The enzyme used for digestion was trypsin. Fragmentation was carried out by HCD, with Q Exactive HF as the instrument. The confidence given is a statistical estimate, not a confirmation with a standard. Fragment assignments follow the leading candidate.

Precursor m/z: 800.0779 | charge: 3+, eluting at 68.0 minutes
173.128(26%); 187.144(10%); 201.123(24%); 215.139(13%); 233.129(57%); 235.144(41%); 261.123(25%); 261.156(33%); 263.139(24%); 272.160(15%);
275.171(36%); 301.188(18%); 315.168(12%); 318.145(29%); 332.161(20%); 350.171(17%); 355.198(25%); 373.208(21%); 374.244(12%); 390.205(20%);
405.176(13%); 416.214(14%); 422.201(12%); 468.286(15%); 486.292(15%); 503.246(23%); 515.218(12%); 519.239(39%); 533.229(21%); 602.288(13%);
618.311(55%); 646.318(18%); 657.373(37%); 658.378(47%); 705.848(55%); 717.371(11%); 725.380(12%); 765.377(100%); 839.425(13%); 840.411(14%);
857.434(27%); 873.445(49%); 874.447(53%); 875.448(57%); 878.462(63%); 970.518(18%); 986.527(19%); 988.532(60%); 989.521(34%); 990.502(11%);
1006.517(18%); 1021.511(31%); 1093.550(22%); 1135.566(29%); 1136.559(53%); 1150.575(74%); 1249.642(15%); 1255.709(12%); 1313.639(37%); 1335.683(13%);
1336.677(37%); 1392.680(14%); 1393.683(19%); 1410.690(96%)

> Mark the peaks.
y7 at 765.377, y13 at 1410.690, y11 at 1150.575, y8 at 878.462, b10 at 988.532, b9 at 875.448, internal PY-CO at 233.129, y6 at 618.311, y13²⁺ at 705.848, y5 at 519.239, y12 at 1313.639, y3 at 275.171, internal PYG at 318.145, b9-H2O at 857.434, b4-H2O at 355.198, internal PY at 261.123, y2-NH3 at 201.123, y10 at 1093.550, b4 at 373.208, internal PYGSQL at 646.318, y9 at 1006.517, b10-H2O at 970.518, b5-H2O at 468.286, b5 at 486.292, b3 at 272.160, internal TSNI at 416.214, internal PYGS at 405.176, internal IT at 215.139, internal SNI at 315.168, internal IT-CO at 187.144

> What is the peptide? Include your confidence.
TGITLSTSNIPYGSQLFVEN(deam)GAK
How sure: 0.98

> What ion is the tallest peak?
The ion observed at m/z 765.377 is y7. It represents the last 7 residues (FVENGAK), charge 1+.